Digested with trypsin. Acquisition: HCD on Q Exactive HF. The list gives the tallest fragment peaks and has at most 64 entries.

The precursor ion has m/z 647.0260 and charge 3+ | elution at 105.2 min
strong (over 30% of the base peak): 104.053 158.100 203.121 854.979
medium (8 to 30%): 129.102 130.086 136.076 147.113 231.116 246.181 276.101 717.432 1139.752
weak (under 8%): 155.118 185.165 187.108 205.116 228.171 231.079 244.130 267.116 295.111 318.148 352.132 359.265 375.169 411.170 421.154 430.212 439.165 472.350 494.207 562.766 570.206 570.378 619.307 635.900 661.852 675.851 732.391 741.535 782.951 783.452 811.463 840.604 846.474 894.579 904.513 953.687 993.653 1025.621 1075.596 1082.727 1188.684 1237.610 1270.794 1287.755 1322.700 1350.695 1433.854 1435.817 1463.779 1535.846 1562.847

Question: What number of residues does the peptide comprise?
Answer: The peptide is 17 residues long.

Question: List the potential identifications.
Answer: MVSGMYMGELVRLILVK, probability 99%

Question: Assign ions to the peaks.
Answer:
* 104.053 = imm M
* 129.102 = y1-H2O+
* 130.086 = y1-NH3+
* 136.076 = imm Y
* 147.113 = y1+
* 187.108 = internal VS
* 203.121 = a2+
* 228.171 = y2-H2O+
* 231.116 = b2+
* 244.130 = internal VSG
* 246.181 = y2+
* 267.116 = internal MY-CO
* 276.101 = internal SGM
* 295.111 = internal MY
* 318.148 = b3+
* 352.132 = internal GMY
* 359.265 = y3+
* 375.169 = b4+
* 439.165 = internal SGMY
* 472.350 = y4+
* 570.378 = y10++
* 635.900 = y11++
* 717.432 = y12++
* 741.535 = y6+
* 782.951 = y13++
* 783.452 = y13++ 13C
* 811.463 = y14++
* 840.604 = y7+
* 854.979 = y15++
* 904.513 = y16++
* 953.687 = y8+
* 1082.727 = y9+
* 1139.752 = y10+
* 1270.794 = y11+
* 1433.854 = y12+